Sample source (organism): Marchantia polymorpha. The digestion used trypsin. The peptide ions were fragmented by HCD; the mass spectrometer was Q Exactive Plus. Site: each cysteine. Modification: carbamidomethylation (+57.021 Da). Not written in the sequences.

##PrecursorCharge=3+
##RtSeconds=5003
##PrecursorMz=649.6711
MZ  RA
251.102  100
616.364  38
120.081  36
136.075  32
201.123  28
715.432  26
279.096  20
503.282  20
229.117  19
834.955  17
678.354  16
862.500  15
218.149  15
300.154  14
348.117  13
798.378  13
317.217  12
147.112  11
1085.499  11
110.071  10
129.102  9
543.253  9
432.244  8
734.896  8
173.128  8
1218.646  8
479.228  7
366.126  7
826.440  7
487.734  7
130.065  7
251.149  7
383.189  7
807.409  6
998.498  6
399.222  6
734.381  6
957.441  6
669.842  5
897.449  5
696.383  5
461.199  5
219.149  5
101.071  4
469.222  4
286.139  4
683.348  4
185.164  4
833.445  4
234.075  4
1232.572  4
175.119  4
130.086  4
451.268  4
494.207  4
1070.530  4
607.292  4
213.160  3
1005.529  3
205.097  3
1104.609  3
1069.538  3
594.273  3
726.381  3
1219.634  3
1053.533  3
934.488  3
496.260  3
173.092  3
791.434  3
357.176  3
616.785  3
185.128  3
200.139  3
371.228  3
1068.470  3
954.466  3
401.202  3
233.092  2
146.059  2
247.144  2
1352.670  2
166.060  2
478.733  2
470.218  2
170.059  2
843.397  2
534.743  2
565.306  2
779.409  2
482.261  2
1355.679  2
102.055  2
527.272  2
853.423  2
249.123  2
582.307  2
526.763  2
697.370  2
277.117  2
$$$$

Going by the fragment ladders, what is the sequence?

At charge 3+, a precursor m/z of 649.6711 gives a neutral mass of 1945.991 Da.

y-ion ladder, read starting at the C-terminus, from H2O plus a proton (19.018):
y1 147.112: +128.094 = K
y2 218.149: +71.037 = A
y3 317.217: +99.068 = V
y4 432.244: +115.027 = D
y5 503.282: +71.038 = A
y6 616.364: +113.082 = L/I
y7 715.432: +99.068 = V
y8 862.500: +147.068 = F
y10 1104.609: +242.109 = possibly E + L/I, or N + Q (order not shown)
y11 1218.646: +114.037 = N
End of the y ladder to MH+: 728.35 = an unresolved gap

b series, reading in from the N-terminus, initial value a proton (1.007):
b2 279.096: +278.089 = possibly D + Y, or M + M(+15.99) (order not shown)
b3 366.126: +87.030 = S
b 843.397: +477.271 = an unresolved gap
b 957.441: +114.044 = N
b 1085.499: +128.058 = Q
b 1232.572: +147.073 = F

Across the two ladders, b 366.126 to the complement of y 1218.646: 363.23 = an unresolved gap

So far the sequence reads {278.089}S{363.23}NNQFVLADVAK, with masses in place of the unread parts. Each L may be isoleucine.

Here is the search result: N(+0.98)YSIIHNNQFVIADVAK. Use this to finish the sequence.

The gap of 278.089 is N(+0.98)Y, calculated 278.090.
The gap of 363.23 is IIH, calculated 363.227.
Its calculated mass is 1945.990 Da, and the precursor gives 1945.991.

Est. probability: 0.99
What each peak is: 101.071: imm. Q, 110.071: imm. H, 120.081: imm. F, 129.102: y1-H2O+, 130.086: y1-NH3+, 136.075: imm. Y, 147.112: y1+, 185.128: internal-IA, 185.164: internal-VI-CO, 200.139: y2-H2O+, 201.123: y2-NH3+, 213.160: internal-VI, 218.149: y2+, 219.149: internal-FV-CO, 247.144: internal-FV, 251.102: a2+, 251.149: internal-IH, 279.096: b2+, 286.139: internal-ADV, 300.154: internal-IAD, 317.217: y3+, 348.117: b3-H2O+, 357.176: internal-ADVA, 366.126: b3+, 399.222: internal-VIAD, 432.244: y4+, 451.268: internal-SIIH, 461.199: b4-H2O+, 470.218: b8-H2O++, 479.228: b8++, 494.207: internal-HNNQ, 503.282: y5+, 534.743: b9-NH3++, 543.253: b9++, 616.364: y6+, 616.785: b10++, 669.842: y12-NH3++, 678.354: y12++, 715.432: y7+, 726.381: y13-NH3++, 734.896: y13++, 791.434: y14++, 826.440: y15-NH3++, 834.955: y15++, 843.397: b7+, 862.500: y8+, 957.441: b8+, 1068.470: b9-NH3+, 1085.499: b9+, 1104.609: y10+, 1218.646: y11+, 1232.572: b10+